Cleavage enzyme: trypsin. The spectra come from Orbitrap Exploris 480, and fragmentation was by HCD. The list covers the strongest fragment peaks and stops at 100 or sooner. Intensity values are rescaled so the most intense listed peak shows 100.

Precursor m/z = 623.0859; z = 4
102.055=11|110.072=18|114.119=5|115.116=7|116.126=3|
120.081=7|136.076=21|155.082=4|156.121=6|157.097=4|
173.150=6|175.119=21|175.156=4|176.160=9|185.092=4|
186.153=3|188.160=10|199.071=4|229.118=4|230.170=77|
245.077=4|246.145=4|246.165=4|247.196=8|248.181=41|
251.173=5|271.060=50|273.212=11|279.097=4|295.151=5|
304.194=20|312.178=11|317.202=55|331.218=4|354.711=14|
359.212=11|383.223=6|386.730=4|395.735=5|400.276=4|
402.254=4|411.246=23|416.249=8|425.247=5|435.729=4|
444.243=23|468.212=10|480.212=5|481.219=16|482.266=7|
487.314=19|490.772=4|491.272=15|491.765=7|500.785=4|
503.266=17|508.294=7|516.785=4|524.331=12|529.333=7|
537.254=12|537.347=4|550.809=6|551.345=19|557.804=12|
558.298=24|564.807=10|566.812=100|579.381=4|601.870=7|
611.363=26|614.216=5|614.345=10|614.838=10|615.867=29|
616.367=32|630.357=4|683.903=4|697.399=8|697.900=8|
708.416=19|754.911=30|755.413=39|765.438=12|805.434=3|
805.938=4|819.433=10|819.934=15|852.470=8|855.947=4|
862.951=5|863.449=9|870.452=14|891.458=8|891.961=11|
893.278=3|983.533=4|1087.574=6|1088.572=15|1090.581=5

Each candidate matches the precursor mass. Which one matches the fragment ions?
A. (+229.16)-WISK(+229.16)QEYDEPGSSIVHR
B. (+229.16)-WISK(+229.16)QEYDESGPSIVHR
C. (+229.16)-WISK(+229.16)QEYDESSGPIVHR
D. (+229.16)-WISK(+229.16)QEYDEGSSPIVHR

(+229.16)-WISK(+229.16)QEYDESGPSIVHR, option B. Matched b and y ions per candidate: 16 for A, 21 for B, 17 for C and 17 for D.

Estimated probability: 0.99
Fragment matches: {"whole tag": 230.17, "b(8)²⁺ 13C": 755.41, "b(3)": 616.37, "b(8)²⁺": 754.91, "b(6)²⁺": 615.87, "y(5)": 611.36, "y(3)": 411.25, "y(1)": 175.12, "immonium Y": 136.08, "b(4)²⁺": 487.31, "b(5)²⁺": 551.35, "y(6)": 708.42, "immonium H": 110.07, "b(9)²⁺ 13C": 819.93, "y(6)²⁺": 354.71, "y(7)": 765.44, "y(4)": 524.33, "immonium E": 102.06, "y(2)": 312.18, "b(11)²⁺ 13C": 891.96, "b(9)²⁺": 819.43, "b(10)²⁺ 13C": 863.45, "b(1)": 416.25, "b(7)²⁺ 13C": 697.90, "y(8)": 852.47, "b(11)²⁺": 891.46, "b(7)²⁺": 697.40, "b(2)": 529.33, "y(7)²⁺": 383.22, "b(10)²⁺": 862.95, "y(2)-NH3": 295.15}